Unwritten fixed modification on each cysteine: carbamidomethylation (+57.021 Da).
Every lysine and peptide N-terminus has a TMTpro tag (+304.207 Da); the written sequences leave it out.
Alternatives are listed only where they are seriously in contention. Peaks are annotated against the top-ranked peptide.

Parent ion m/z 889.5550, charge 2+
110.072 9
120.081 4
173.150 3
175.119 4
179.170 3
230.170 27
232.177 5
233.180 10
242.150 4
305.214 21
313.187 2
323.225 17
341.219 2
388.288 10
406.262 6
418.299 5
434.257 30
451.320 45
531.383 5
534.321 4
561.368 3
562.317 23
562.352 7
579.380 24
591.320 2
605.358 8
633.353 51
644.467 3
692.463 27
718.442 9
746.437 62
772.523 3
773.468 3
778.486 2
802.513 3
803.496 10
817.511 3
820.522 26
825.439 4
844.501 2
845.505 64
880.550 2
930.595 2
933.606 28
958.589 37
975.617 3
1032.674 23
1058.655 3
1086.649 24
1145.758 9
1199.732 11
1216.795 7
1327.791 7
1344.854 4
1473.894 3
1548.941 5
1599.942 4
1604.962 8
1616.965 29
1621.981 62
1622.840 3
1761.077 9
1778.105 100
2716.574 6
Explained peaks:
  451.320 y1 +K
  579.380 y2 +Q
  692.463 y3 +L
  820.522 y4 +Q
  933.606 y5 +I
  1032.674 y6 +V
  1145.758 y7 +I
  1216.795 y8 +A
  1344.854 y9 +Q
  434.257 b1 +E
  562.317 b2 +Q
  633.353 b3 +A
  746.437 b4 +I
  845.505 b5 +V
  958.589 b6 +I
  1086.649 b7 +Q
  1199.732 b8 +L
  1327.791 b9 +Q
  561.368 y2-H2O
  562.352 y2-NH3
  802.513 y4-H2O
  803.496 y4-NH3
  406.262 a1
  534.321 a2
  605.358 a3
  718.442 a4
  817.511 a5
  930.595 a6
  1058.655 a7
  880.550 precursor-H2O^2
  1778.105 precursor
  242.150 internal IQ
  313.187 internal QAI
  341.219 internal VIQ
  305.214 intact tag
Proposed peptide: EQAIVIQLQK
Estimated confidence: very strong, 99%
Modified residues: only the fixed ones | Molecular formula: C68[13C]14H142N16[15N]4O22 | Matched intensity: 73% | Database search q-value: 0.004 | Taxon: Python bivittatus | Peptide ends: one end was not made by the enzyme | Order not shown by the fragments: none

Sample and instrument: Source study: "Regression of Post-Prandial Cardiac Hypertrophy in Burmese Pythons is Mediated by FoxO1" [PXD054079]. The sample comes from Python bivittatus. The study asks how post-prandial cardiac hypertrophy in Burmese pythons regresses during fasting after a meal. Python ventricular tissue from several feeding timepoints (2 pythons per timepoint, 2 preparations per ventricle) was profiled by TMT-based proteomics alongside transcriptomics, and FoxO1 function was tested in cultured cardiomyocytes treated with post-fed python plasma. Recorded for this sample: material: heart ventricle tissue; mixed: pooled feeding timepoints (TMT multiplex). Digested with trypsin. Recorded on Q Exactive HF-X. The software merged each recognised isotope cluster into one peak at charge 1.